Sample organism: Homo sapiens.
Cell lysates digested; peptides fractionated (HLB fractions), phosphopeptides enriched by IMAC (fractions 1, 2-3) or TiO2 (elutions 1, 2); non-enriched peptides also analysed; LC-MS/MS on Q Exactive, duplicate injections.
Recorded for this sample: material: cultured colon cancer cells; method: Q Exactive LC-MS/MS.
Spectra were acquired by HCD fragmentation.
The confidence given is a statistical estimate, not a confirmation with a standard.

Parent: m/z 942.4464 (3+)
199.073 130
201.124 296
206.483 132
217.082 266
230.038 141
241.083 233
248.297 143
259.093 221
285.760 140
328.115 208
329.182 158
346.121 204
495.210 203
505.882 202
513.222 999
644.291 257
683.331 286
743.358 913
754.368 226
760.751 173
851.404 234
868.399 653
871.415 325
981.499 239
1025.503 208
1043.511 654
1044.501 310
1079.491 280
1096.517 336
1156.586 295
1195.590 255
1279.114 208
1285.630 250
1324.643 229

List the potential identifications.
KEEQEVQATLESEEVDLNAGLHGNW - 99%

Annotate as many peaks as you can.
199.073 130 internal-ES-18
201.124 296 unknown
206.483 132 unknown
217.082 266 internal-ES
230.038 141 unknown
241.083 233 internal-EE-18
248.297 143 unknown
259.093 221 internal-EE
285.760 140 unknown
328.115 208 unknown
329.182 158 unknown
346.121 204 unknown
495.210 203 y4-18
505.882 202 unknown
513.222 999 y4
644.291 257 b5
683.331 286 y6
743.358 913 b6
754.368 226 y7
760.751 173 unknown
851.404 234 unknown
868.399 653 y8
871.415 325 b7
981.499 239 y9
1025.503 208 b9-18
1043.511 654 b9
1044.501 310 unknown
1079.491 280 y10-17
1096.517 336 y10
1156.586 295 b10
1195.590 255 y11
1279.114 208 unknown
1285.630 250 b11
1324.643 229 y12

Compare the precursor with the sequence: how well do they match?
That is an error of +0.8 ppm, since the calculated m/z is 942.4457.

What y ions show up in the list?
y4, y6, y7, y8, y9, y10, y11 and y12.

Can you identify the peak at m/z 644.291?
m/z 644.291: b5, the first 5 residues (KEEQE), charge 1+.

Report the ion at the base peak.
The ion at m/z 513.222 is y4, corresponding to the last 4 residues (HGNW), charge 1+.